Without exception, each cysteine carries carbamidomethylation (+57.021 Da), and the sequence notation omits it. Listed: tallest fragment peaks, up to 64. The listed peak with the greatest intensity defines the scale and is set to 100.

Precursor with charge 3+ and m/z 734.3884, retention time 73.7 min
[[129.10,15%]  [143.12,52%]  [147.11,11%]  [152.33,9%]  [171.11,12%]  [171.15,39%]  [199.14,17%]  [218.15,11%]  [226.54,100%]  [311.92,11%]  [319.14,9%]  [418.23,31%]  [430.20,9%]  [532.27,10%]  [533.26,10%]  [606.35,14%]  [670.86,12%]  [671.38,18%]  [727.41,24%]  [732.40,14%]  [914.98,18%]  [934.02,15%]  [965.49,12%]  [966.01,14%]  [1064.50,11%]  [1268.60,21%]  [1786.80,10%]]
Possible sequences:
#1 GITTDM(+15.99)IIEGSRPSGLPELAK (confidence 0.90)
Modified residues: oxidation on M6
Elemental formula: C94H161N25O33S
Precursor mass error: +1.1 ppm
Share of listed intensity explained: 34%
Taxon: Fervidobacterium pennivorans
Neutral mass: 2200.143 Da
Order taken from the database: G1-I2, D5-I7, G10-L19
Fragment ions: {"129.10": "y1-H2O", "143.12": "a2", "147.11": "y1", "171.11": "b2", "218.15": "y2", "606.35": "y12^2+", "670.86": "y13^2+", "727.41": "y14^2+", "914.98": "y17^2+", "965.49": "y18^2+"}

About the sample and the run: The sample comes from Fervidobacterium pennivorans DSM 9078. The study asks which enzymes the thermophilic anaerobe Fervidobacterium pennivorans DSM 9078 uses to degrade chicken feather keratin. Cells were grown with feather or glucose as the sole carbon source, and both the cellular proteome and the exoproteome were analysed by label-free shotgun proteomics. Protein cleavage by trypsin. Instrument for these spectra: Orbitrap Exploris 480.